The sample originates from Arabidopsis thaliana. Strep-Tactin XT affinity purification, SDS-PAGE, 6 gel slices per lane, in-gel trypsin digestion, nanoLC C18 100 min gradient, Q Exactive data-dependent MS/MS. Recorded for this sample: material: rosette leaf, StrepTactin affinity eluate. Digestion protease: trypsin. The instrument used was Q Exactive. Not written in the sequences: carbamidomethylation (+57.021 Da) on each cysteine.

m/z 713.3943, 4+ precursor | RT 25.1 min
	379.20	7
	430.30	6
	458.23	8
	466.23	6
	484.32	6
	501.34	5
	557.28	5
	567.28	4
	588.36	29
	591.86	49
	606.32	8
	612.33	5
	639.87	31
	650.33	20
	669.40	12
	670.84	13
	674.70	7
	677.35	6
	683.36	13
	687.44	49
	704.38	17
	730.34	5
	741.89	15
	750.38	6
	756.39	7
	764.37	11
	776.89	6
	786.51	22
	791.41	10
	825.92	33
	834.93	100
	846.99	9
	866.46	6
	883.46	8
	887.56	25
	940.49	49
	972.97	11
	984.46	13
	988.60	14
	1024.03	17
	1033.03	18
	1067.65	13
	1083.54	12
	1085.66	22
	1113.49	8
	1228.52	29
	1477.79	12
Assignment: AKEEPKAEEAKEAVASPPTTVVSAALVK
Probability: 99%
Molecular formula: C125H212N32O43; Explained intensity: 59%; Stretches of unproven order: A1-E4, P5-E8, E9-A10, A13-A15, A25-K28
Assignments:
* 430.30 = y4
* 458.23 = b4
* 484.32 = y5-NH3
* 501.34 = y5
* 588.36 = y6
* 591.86 = y12++
* 606.32 = b11++
* 670.84 = b12++
* 687.44 = y7
* 786.51 = y8
* 791.41 = b15++
* 825.92 = b16-H2O++
* 834.93 = b16++
* 883.46 = b8
* 887.56 = y9
* 988.60 = y10
* 1024.03 = b20-H2O++
* 1033.03 = b20++
* 1067.65 = y11-H2O
* 1083.54 = b10
* 1085.66 = y11